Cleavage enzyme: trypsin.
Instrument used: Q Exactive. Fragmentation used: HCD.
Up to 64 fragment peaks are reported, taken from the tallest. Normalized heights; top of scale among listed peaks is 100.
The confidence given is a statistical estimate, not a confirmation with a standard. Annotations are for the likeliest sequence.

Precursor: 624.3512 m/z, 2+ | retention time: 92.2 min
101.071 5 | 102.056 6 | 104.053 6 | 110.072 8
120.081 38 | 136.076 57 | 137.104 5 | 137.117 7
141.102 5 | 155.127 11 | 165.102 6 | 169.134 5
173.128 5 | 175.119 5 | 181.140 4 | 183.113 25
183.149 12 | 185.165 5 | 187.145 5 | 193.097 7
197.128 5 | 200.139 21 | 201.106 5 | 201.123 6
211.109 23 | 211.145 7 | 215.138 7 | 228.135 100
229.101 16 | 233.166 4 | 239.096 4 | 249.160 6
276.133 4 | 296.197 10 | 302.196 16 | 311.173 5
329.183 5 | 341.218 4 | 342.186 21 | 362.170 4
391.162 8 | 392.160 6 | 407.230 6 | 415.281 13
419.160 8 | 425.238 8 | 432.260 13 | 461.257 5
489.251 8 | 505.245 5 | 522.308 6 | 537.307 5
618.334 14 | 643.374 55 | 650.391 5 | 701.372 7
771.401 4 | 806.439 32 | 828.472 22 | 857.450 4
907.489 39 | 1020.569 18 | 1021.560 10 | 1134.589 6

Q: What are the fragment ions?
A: Imm-M 104.053, Imm-F 120.081, Imm-Y 136.076, y1-H2O 137.117, y1 155.127, internal IT-CO 187.145, internal IT-H2O 197.128, a2 200.139, internal PM-CO 201.106, b2-NH3 211.109, internal IT 215.138, b2 228.135, internal PM 229.101, y2 302.196, internal NIT-H2O 311.173, internal NIT 329.183, b3 341.218, internal PML 342.186, internal TYP 362.170, y3 415.281, b4-NH3 425.238, internal PMLF 489.251, y5 643.374, y6 806.439, y7 907.489, y8 1020.569

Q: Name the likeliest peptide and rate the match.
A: LNITYPMLFK[+8.0142] [0.99]

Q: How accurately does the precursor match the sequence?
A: The calculated m/z equals 624.3510; accordingly, the error equals +0.3 ppm.

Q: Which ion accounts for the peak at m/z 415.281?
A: m/z 415.281 is labelled y3, which refers to the last 3 residues (LFK), charge 1+.

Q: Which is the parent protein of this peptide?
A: Ubiquitin recognition factor in ER-associated degradation protein 1 (UFD1, Q92890), residues 59 to 68.